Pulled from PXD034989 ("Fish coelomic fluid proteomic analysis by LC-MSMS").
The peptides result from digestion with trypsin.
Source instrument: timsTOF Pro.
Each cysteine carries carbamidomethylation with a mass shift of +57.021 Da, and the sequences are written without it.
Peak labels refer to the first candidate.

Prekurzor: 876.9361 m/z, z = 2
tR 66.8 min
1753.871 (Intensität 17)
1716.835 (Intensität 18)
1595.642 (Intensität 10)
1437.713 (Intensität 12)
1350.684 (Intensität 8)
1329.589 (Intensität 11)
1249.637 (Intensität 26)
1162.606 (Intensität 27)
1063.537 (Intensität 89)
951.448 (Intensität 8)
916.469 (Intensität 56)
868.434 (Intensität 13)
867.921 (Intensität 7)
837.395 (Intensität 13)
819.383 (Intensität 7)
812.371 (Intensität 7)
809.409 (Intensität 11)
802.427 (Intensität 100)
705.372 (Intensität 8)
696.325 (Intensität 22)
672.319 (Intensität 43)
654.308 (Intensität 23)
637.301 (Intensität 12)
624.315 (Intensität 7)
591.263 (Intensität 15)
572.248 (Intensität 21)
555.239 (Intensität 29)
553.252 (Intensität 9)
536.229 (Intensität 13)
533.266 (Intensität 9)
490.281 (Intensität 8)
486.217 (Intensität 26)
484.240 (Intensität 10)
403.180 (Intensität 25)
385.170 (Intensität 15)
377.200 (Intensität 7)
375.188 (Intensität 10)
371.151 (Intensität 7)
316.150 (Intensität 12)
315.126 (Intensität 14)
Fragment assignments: b3 (316.150), a4 (375.188), y3 (377.200), b4-18 (385.170), b4 (403.180), b5-18 (486.217), y4 (490.281), b6 (591.263), b7-18 (672.319), y6 (705.372), y7 (802.427), b8-18 (819.383), b8 (837.395), prec-18^2 (867.921), y8 (916.469), y9 (1063.537), y10 (1162.606), y11 (1249.637), y12 (1350.684), y13 (1437.713)
Possible identities:
- SDLSTSVFNPSQLTEK	99%
PTMs: none
Monoisotopic mass: 1751.8578 Da
Precursor error: -0.1 ppm
Cleavages seen: 10 of 15
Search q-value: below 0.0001
Source protein: Cholesteryl ester transfer protein (cetp, A0A6P6RDF8)
Residues: 262-277
Residues whose order the peaks leave open: S1-L3, S11-Q12, T14-K16